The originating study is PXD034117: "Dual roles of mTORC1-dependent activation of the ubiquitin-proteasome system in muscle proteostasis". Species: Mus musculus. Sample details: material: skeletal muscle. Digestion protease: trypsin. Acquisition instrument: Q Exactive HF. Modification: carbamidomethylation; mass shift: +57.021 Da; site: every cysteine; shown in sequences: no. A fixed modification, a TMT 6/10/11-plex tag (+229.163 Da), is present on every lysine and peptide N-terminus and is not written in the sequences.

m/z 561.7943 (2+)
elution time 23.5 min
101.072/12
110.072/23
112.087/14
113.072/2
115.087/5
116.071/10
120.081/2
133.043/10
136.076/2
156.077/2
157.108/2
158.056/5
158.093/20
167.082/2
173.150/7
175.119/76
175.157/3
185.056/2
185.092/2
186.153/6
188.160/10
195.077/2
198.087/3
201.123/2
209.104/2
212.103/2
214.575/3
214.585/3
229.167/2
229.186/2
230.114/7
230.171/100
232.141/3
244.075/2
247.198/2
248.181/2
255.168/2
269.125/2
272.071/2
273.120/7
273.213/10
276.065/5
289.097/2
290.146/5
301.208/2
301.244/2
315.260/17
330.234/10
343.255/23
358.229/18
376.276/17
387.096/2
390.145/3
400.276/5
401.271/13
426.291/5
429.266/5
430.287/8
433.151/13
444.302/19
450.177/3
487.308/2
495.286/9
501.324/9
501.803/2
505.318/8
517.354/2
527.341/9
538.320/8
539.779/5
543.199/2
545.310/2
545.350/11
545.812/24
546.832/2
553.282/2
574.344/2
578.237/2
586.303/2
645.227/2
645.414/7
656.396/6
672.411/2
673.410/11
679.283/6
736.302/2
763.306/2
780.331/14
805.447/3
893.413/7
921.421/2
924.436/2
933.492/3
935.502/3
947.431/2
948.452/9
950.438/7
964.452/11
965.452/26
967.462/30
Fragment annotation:
- 101.072: immonium Q
- 112.087: immonium R-NH3
- 133.043: immonium C(cam)
- 157.108: y1-H2O+
- 158.093: y1-NH3+
- 175.119: y1+
- 230.171: cleaved tag
- 273.120: y2-NH3+
- 290.146: y2+
- 315.260: a1+
- 343.255: b1+
- 390.145: internal TQC
- 426.291: b2-H2O+
- 433.151: y3-NH3+
- 444.302: b2+
- 450.177: y3+
- 517.354: a3+
- 527.341: b3-H2O+
- 545.350: b3+
- 553.282: p-NH3++
- 578.237: y4+
- 645.414: a4+
- 673.410: b4+
- 679.283: y5+
- 763.306: y6-NH3+
- 780.331: y6+
Ranked matches:
#1 LTTQCDR 0.99
Elemental formula: C42[13C]4H80N13[15N]O16S
Calculated mass: 1121.5702 Da
Explained intensity: 49%
Bond coverage: 6 of 6
Specificity: one end was not made by the enzyme